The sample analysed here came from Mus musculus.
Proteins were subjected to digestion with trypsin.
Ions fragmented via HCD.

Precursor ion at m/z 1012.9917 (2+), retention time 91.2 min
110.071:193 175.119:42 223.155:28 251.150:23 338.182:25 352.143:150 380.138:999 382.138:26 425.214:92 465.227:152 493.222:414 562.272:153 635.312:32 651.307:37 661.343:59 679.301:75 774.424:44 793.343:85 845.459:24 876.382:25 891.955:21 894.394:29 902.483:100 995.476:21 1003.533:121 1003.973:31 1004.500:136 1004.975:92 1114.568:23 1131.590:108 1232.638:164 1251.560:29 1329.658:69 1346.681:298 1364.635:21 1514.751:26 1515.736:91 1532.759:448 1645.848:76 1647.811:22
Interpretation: C[Pyro-carbamidomethyl]VHIWNTQTGALVHSYR
How sure: 75%
Precursor neutral mass: 2023.969 Da
Assigned peaks:
175.119 y1
338.182 y2
425.214 y3
562.272 y4
661.343 y5
774.424 y6
845.459 y7
902.483 y8
1003.533 y9
1131.590 y10
1232.638 y11
1346.681 y12
1532.759 y13
1645.848 y14
891.955 y15++
380.138 b3
493.222 b4
679.301 b5
793.343 b6
894.394 b7
1251.560 b11
1364.635 b12
1114.568 y10-NH3
1329.658 y12-NH3
1514.751 y13-H2O
1515.736 y13-NH3
876.382 b7-H2O
352.143 a3
465.227 a4
651.307 a5
223.155 int HI-CO
251.150 int HI
110.071 Imm-H